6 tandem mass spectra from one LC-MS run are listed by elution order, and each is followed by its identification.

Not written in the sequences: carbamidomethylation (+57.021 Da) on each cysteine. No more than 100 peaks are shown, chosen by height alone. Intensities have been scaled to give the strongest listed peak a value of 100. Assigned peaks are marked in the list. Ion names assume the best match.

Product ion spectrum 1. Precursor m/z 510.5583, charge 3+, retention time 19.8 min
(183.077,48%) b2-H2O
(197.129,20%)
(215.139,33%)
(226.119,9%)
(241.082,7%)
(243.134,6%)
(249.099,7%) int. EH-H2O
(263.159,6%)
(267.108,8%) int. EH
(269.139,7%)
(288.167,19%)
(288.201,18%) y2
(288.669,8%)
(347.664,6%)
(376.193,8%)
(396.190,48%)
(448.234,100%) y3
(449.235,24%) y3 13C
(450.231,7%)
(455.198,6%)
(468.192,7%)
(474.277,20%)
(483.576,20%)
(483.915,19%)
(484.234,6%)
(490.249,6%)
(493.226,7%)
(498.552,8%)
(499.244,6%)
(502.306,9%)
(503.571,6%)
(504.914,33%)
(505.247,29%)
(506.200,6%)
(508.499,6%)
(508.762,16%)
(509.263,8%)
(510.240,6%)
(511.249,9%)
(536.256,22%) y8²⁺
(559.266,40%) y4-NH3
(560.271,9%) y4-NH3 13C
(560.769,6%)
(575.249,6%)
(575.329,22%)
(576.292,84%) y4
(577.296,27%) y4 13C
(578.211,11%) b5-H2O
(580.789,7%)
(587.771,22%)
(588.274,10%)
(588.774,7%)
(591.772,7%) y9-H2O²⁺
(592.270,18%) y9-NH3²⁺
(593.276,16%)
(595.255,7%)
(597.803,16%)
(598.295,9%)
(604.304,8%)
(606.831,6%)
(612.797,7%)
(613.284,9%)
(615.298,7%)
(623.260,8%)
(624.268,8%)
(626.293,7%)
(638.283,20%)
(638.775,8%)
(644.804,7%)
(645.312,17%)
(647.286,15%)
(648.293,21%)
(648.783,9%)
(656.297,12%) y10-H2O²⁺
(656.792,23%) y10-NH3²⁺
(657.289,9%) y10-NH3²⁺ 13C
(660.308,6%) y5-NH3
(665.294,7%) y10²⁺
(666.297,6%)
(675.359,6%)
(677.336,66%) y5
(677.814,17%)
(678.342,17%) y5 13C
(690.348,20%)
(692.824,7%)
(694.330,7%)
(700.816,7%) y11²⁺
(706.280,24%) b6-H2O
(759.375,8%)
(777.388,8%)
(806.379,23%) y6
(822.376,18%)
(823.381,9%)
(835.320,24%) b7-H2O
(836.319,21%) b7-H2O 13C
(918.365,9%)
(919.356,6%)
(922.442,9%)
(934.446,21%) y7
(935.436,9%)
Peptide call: EAEEHQETQCLR (prob. 99%)
Apparently also in the isolation window: ELNHM[+15.9949]LSDTGNRK (3+), giving b2 243.134, y4 474.277, y5 575.329, y6 690.348, y7 777.388

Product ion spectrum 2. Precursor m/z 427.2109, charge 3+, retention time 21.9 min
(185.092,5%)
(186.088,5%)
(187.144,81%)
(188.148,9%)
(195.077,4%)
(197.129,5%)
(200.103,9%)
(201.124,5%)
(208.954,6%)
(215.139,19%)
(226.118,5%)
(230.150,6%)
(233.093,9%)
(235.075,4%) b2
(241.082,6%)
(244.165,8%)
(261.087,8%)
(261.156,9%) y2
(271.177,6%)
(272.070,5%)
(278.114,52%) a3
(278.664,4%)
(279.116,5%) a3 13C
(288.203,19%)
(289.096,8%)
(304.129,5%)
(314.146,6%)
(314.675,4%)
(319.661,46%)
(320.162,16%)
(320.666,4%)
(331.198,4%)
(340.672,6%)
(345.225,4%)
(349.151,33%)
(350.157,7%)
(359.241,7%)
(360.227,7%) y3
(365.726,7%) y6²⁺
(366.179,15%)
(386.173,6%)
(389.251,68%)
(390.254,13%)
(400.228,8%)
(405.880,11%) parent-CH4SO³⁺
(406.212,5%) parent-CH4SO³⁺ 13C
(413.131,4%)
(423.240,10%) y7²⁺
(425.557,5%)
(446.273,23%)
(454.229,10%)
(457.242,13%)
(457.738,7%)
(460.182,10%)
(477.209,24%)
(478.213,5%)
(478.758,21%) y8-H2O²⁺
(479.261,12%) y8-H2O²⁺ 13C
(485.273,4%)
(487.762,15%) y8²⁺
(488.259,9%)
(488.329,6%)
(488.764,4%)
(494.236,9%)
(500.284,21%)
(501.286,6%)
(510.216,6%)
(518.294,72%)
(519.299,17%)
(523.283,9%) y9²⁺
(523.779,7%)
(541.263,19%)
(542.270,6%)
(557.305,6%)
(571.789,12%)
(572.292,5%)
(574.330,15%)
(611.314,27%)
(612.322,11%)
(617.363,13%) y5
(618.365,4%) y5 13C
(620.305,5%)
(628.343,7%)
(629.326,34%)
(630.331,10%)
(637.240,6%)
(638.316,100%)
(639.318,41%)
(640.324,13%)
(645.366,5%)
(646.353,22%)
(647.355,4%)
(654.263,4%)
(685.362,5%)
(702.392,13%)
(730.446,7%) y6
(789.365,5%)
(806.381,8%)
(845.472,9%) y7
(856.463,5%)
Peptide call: M[+15.9949]SAEDIEKVNK (prob. 90%)

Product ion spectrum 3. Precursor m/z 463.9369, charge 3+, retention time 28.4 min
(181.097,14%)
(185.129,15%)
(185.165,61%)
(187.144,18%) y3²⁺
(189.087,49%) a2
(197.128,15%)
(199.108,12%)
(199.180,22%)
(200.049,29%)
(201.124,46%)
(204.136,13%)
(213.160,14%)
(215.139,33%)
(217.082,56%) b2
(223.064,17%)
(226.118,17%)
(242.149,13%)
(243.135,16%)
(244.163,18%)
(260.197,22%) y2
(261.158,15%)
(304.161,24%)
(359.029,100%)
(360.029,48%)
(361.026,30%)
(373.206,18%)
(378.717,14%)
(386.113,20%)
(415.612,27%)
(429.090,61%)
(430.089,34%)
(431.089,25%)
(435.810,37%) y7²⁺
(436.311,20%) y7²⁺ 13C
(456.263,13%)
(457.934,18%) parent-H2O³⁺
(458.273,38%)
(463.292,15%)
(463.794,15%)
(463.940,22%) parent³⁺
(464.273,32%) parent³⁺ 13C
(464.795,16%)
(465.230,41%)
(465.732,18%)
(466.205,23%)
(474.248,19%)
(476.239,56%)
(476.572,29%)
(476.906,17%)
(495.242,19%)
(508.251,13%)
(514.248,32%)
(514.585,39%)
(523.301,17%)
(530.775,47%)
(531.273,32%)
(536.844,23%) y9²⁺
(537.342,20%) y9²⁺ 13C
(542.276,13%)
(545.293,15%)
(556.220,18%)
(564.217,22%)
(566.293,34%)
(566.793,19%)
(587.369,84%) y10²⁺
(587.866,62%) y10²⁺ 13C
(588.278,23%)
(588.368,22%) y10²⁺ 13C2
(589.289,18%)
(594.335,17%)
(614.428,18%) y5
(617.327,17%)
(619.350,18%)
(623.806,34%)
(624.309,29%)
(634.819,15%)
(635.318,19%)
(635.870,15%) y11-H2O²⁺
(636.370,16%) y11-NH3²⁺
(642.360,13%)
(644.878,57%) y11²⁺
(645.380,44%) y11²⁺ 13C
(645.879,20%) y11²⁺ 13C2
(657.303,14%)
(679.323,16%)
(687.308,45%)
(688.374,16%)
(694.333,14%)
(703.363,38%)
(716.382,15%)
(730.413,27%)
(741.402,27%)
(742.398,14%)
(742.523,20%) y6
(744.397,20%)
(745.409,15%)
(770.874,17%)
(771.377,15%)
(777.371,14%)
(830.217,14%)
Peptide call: TDTSDKKLQLIK (prob. 99%)

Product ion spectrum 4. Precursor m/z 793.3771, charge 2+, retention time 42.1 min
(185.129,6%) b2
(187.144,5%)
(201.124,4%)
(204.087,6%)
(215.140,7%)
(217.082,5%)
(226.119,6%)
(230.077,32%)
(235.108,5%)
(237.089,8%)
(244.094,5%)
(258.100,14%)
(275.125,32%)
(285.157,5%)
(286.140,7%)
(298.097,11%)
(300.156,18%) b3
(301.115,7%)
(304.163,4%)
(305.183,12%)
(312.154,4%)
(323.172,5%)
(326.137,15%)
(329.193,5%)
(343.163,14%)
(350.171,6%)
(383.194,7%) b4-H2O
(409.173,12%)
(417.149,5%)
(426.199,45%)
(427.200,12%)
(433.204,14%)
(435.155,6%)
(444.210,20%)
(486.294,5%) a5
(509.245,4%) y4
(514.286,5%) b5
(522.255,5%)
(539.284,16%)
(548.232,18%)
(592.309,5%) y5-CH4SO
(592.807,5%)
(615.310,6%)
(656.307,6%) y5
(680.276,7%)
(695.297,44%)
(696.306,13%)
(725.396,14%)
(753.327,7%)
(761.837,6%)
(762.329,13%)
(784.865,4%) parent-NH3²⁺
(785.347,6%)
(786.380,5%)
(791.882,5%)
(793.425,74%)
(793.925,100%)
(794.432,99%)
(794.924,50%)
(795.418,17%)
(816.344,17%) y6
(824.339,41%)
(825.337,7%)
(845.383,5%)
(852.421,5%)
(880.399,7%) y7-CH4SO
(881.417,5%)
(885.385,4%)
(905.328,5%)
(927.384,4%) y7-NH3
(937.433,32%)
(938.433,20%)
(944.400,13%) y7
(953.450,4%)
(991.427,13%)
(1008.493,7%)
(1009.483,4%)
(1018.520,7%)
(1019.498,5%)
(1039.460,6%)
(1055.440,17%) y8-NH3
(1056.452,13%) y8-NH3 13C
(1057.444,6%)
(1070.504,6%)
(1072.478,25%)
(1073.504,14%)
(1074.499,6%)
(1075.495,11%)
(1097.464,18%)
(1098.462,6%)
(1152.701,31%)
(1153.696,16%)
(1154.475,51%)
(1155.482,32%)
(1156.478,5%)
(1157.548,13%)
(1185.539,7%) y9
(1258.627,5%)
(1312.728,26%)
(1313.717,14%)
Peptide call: LADTLQQCFM[+15.9949]NTK (prob. 90%)
Apparently also in the isolation window: LDGM[+15.9949]GCLEFDEER (2+), giving b3 286.140, y2 304.163, y3 433.204, y4 548.232, y5 695.297, y6 824.339, y7 937.433, y8 1097.464, y9 1154.475

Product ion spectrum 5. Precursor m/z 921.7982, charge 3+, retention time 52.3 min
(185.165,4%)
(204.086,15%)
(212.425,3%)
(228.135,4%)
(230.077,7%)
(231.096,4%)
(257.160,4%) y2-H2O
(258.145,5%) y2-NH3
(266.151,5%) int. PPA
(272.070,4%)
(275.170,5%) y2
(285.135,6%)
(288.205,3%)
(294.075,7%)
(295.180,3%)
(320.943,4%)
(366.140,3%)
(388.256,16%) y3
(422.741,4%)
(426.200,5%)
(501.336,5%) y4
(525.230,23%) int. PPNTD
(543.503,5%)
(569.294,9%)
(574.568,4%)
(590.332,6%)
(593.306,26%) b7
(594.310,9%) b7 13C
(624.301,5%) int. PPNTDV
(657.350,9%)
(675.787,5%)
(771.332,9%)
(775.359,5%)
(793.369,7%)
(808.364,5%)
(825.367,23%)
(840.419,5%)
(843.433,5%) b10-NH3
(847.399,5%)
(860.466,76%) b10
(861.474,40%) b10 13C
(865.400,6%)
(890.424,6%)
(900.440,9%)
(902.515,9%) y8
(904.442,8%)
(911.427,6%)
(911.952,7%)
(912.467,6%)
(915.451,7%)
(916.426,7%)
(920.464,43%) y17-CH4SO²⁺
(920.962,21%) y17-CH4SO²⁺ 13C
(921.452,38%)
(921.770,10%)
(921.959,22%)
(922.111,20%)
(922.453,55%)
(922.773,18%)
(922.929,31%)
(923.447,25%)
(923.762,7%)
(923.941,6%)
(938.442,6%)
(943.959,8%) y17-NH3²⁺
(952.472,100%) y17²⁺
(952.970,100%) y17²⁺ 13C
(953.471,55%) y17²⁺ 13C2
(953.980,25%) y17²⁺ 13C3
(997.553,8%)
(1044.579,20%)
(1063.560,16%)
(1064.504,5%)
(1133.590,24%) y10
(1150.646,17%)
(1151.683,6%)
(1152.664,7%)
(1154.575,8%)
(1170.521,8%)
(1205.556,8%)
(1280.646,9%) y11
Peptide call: AAQGPPAPAVPPNTDVM[+15.9949]ACTQTALLQK (prob. 90%)

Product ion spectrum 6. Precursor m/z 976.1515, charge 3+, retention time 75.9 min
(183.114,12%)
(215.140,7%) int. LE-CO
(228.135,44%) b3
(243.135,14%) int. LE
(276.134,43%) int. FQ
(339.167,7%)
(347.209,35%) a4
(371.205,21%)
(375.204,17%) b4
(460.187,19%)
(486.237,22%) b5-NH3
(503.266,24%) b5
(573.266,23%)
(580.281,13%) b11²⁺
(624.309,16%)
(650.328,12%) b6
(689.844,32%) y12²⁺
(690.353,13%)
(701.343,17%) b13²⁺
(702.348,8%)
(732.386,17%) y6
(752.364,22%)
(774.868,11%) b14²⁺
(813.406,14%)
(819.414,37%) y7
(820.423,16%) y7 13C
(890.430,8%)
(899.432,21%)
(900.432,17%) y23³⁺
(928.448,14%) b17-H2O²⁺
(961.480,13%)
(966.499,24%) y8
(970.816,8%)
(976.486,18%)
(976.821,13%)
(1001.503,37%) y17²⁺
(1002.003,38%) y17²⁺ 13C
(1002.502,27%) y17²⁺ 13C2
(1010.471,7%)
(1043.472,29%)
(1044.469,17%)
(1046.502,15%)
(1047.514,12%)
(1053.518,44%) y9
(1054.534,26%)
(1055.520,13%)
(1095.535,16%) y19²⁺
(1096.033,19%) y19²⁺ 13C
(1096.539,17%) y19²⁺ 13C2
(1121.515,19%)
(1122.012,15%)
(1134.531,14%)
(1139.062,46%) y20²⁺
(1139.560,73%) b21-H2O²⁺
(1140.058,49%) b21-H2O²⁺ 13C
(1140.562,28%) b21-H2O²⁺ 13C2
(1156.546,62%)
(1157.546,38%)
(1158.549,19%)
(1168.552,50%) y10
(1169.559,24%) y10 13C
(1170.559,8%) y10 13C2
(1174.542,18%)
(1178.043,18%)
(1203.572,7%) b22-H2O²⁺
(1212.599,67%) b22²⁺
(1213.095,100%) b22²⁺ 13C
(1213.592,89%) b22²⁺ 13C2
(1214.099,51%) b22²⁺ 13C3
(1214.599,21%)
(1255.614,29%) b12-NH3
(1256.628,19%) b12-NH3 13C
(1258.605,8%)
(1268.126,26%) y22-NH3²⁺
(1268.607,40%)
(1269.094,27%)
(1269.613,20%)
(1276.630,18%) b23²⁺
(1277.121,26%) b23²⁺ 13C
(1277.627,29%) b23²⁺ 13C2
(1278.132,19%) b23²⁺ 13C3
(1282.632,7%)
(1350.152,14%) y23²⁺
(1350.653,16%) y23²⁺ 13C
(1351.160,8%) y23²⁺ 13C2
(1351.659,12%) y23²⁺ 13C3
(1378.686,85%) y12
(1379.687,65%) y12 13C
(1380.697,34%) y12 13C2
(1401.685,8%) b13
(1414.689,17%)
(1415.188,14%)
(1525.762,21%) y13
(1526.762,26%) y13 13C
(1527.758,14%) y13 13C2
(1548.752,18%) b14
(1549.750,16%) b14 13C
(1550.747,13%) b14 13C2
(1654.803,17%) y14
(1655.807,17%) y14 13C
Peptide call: VGAFQFSSTPHLEFPLDSFSTQQEVK (prob. 99%)

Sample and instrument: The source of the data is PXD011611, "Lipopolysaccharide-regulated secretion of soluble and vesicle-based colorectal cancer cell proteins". Source species: Homo sapiens. Six colorectal cancer cell lines were exposed to lipopolysaccharide or left untreated to mimic perioperative bacterial product exposure. Their secretomes were split into soluble and extracellular vesicle fractions and profiled by label-free proteomics. Sample conditions: health: colorectal cancer. Proteolytic enzyme: trypsin. The spectra come from Q Exactive, and fragmentation was by HCD.